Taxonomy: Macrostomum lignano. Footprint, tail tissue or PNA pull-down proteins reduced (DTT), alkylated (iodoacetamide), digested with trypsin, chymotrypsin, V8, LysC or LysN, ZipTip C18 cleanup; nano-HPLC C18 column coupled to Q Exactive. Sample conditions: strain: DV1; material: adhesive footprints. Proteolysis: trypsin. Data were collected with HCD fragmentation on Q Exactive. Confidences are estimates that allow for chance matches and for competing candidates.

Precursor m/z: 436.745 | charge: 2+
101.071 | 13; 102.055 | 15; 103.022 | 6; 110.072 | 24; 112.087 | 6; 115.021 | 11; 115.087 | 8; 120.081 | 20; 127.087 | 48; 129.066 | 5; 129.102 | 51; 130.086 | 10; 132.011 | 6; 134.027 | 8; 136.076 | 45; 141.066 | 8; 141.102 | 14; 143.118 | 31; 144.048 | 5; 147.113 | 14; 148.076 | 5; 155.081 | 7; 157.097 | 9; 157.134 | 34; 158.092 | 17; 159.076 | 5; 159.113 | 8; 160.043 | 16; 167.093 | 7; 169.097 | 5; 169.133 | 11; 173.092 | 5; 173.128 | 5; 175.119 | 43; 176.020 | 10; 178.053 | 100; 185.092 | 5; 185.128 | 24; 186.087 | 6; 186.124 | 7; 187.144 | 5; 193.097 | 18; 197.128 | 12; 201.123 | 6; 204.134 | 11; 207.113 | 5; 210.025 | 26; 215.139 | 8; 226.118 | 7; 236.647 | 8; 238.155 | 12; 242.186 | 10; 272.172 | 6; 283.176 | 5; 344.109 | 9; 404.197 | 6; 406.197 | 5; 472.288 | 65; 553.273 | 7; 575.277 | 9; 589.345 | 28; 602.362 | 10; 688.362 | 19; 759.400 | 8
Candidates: {"LATDPTVR": "high"}
PTMs: none; Formula: C37H65N11O13; Theoretical neutral mass: 871.4763 Da; Bonds covered: 4 of 7; Protein's organism: Macrostomum lignano; Observed mass: 871.475 Da; Order taken from the database: T3-D4, P5-V7
Annotation:
112.087 immonium R-NH3
157.134 a(2)
158.092 y(1)-NH3
175.119 y(1)
185.128 b(2)
236.647 y(4)(2+)
472.288 y(4)
688.362 y(6)
759.400 y(7)